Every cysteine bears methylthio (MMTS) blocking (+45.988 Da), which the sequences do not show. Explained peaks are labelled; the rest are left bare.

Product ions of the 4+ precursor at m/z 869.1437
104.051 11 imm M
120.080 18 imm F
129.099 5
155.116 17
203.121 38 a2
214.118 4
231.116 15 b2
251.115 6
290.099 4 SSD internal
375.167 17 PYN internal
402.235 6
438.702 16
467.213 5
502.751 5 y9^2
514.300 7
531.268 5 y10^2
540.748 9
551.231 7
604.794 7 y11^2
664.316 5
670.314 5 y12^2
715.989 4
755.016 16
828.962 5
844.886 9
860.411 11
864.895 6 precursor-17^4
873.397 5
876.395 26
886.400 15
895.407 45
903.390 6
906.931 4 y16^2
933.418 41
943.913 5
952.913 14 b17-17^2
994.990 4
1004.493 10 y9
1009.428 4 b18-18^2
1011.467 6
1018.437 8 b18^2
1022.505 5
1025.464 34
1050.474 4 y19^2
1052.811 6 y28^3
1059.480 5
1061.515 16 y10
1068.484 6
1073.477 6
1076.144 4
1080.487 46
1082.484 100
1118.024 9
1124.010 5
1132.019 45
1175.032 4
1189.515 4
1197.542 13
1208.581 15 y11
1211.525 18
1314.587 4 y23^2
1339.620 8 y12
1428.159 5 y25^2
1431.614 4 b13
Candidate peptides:
- VMSSDVNLEDFHGETPYNVMFGPDICGPTKK [0.90]
Mods: only the fixed ones | Calculated mass: 3472.5448 Da | Precursor error: +0.3 ppm | Matched intensity: 28% | Cleavages seen: 12 of 30 | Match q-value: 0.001 | Residues the ladder does not order: V1-M2, S4-V6, N7-L8, E9-H12, E14-T15, P16-N18, P23-K31

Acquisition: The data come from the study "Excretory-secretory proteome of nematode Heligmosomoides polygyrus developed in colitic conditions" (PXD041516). Derived from Heligmosomoides polygyrus bakeri. Conditions of this sample: material: excretory-secretory products; time: L4 stage (6 days post infection). Cleaved with trypsin. Spectrometer: LTQ Orbitrap Elite.